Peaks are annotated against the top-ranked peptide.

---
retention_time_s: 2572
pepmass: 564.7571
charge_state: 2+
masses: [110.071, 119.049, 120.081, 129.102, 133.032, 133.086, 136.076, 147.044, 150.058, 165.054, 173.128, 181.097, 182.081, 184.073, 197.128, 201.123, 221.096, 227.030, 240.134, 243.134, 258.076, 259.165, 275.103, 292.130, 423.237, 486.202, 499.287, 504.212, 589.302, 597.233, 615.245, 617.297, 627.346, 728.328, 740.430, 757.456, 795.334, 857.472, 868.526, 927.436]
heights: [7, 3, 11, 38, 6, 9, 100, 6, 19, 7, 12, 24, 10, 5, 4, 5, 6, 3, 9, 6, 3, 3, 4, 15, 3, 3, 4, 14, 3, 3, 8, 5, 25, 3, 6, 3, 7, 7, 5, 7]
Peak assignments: {"y1 +M": 150.058, "y2 +A": 221.096, "b2 +YQ": 292.130, "b6": 795.334, "b2-NH3": 275.103, "internal MEKD": 504.212, "Imm-Y": 136.076}
Shortlist: {"YQMEKDIAM": 0.99}
Modified residues: none
Calculated mass: 1127.4991 Da
Mass error: +0.5 ppm
Matched intensity: 39%
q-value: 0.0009
From protein: Protein-tyrosine kinase 2-beta (PTK2B, Q14289)
Residues the ladder does not order: Y1-Q2, M3-D6

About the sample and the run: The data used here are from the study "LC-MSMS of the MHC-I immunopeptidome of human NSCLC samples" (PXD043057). Organism(s): Homo sapiens. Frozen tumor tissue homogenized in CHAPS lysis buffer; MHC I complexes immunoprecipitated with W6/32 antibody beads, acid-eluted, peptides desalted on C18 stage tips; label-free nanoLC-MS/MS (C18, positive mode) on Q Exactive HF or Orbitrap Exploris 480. Sample details: material: lung tumor tissue; clinical group: non-small cell lung carcinoma; extract: MHC class I immunoprecipitation (W6/32), eluted peptides. Digestion protocol: none (no protease).